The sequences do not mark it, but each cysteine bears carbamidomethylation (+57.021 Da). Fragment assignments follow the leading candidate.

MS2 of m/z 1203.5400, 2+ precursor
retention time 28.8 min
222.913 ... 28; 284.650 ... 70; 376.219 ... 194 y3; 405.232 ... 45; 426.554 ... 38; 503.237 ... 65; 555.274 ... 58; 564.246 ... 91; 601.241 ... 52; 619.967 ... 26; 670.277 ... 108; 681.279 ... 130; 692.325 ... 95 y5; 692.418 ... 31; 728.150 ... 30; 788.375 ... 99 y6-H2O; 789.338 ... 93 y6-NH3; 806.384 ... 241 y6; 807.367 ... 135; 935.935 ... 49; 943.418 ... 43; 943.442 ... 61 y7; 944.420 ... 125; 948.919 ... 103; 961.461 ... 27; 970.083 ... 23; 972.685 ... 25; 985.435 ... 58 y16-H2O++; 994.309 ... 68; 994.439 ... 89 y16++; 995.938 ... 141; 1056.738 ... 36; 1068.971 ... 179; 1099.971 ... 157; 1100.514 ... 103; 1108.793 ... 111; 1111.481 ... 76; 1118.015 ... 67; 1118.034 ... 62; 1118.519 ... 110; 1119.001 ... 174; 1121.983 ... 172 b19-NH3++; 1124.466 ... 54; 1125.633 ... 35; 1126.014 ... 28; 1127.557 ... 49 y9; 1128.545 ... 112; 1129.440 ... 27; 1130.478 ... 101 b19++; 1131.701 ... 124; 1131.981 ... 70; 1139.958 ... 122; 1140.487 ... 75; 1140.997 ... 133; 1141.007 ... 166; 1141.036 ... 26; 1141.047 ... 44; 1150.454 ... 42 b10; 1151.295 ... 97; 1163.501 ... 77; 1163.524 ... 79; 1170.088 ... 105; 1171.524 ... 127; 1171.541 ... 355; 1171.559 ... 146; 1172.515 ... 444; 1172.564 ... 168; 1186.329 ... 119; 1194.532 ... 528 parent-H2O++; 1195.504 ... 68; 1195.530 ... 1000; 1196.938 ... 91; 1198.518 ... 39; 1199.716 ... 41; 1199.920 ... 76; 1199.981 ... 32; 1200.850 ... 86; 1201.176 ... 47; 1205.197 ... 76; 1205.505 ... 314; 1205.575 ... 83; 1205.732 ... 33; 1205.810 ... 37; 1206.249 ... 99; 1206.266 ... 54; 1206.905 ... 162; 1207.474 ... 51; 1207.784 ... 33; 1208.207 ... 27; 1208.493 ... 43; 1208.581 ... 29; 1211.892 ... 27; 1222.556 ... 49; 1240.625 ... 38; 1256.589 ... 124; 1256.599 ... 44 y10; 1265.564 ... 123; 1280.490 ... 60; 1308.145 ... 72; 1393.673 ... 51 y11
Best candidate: GDVFTCSVM[Oxidation]HEALHNH[Oxidation]YTQK
Confidence: less likely, 25%
Next best: another sequence or form (more likely than not, 75%)
Observed mass: 2405.065 Da

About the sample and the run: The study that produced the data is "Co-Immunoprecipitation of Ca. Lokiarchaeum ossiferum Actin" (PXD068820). Material from Candidatus Lokiarchaeum ossiferum was analysed. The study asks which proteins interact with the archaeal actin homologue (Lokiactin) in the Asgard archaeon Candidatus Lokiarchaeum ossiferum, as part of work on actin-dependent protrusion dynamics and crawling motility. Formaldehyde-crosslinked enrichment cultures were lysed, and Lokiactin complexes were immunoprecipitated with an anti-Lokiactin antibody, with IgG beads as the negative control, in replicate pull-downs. The proteins were cleaved with trypsin. The data come from timsTOF HT.